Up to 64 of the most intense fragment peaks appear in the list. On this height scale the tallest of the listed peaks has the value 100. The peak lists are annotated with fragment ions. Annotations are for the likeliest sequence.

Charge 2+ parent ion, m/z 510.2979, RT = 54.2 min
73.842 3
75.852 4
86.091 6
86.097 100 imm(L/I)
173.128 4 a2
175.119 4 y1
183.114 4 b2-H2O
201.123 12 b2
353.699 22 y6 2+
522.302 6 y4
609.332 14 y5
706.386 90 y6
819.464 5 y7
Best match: LSIPSFTVR - firm, 99%
Mods: none
Chemical formula: C47H78N12O13
Calculated mass: 1018.5811 Da
Precursor mass error: +0.1 ppm
Share of listed intensity explained: 95%
Bond coverage: 5 of 8
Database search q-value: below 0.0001
From protein: Phosphoribosylglycinamide formyltransferase (purN, A0A9R0NRL4)
Stretches of unproven order: L1-S2, F6-V8

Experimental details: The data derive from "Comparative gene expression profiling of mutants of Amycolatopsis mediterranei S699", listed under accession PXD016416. Sample source (organism): Amycolatopsis mediterranei S699. Conditions of this sample: material: cells. Digestion enzyme: trypsin. Acquisition was done on Q Exactive.